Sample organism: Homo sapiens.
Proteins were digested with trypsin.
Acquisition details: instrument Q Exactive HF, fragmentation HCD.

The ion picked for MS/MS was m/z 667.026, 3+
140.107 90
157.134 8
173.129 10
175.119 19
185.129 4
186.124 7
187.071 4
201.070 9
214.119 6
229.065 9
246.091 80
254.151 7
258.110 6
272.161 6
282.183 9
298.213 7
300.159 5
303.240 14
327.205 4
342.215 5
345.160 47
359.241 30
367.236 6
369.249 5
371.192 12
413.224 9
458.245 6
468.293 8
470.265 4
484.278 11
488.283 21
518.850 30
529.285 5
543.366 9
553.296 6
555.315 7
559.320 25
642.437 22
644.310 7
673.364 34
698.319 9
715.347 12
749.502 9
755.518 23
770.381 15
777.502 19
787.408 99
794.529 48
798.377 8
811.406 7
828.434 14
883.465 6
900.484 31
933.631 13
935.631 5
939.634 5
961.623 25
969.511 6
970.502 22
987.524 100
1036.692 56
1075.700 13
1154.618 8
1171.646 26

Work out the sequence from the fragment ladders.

For precursor m/z 667.026 and charge 3+: neutral mass 1998.056 Da.

Reading from the C-terminal end, the y series starts at water plus a proton (19.018):
y1 175.119: +156.101 = R
y ion 359.241: +184.122 = a mass that would fit A + L/I
y ion 488.283: +129.042 = E
y ion 559.320: +71.037 = A
y ion 673.364: +114.044 = N
y ion 787.408: +114.044 = N
y ion 900.484: +113.076 = L/I
y ion 987.524: +87.040 = S
y ion 1171.646: +184.122 = a mass that would fit A + L/I
MH+ - last y ion: 827.42 = unidentified residues

b ladder, read from the N-terminal end, beginning with a proton (1.007):
b2 246.091: +245.084 = a mass that would fit M + N
b3 345.160: +99.069 = V
b4 458.245: +113.085 = L/I
b5 529.285: +71.040 = A
b6 644.310: +115.025 = D
b7 715.347: +71.037 = A
b8 828.434: +113.087 = L/I

Combined: (245.084 Da)VLADAL(184.122 Da)SLNNAE(184.122 Da)R. These steps give only the mass of each gap. Each L may be isoleucine.

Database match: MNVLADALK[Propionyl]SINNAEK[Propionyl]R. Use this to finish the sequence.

The gap of 245.084 is MN, calculated 245.083.
The gap of 184.122 is K[Propionyl], calculated 184.121.
The gap of 184.122 is K[Propionyl], calculated 184.121.
Calculated mass 1998.057 Da; observed 1998.056 Da.

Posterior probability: 0.90
Peak identities: int. LA-CO at 157.134, y1 at 175.119, int. LA at 185.129, int. NV-CO at 186.124, int. AD at 187.071, int. NV at 214.119, b2-NH3 at 229.065, b2 at 246.091, int. K[Propionyl]S-H2O at 254.151, int. ADA at 258.110, int. K[Propionyl]S at 272.161, int. LK[Propionyl] at 298.213, int. NVL at 327.205, y2-NH3 at 342.215, b3 at 345.160, y2 at 359.241, int. ALK[Propionyl] at 369.249, int. LADA at 371.192, b4 at 458.245, int. DALK[Propionyl] at 484.278, y3 at 488.283, b5 at 529.285, y4 at 559.320, b6 at 644.310, y5 at 673.364, b7-NH3 at 698.319, b7 at 715.347, y6-NH3 at 770.381, y6 at 787.408, b8-NH3 at 811.406, b8 at 828.434, y7-NH3 at 883.465, y7 at 900.484, y8-H2O at 969.511, y8-NH3 at 970.502, y8 at 987.524, y9-NH3 at 1154.618, y9 at 1171.646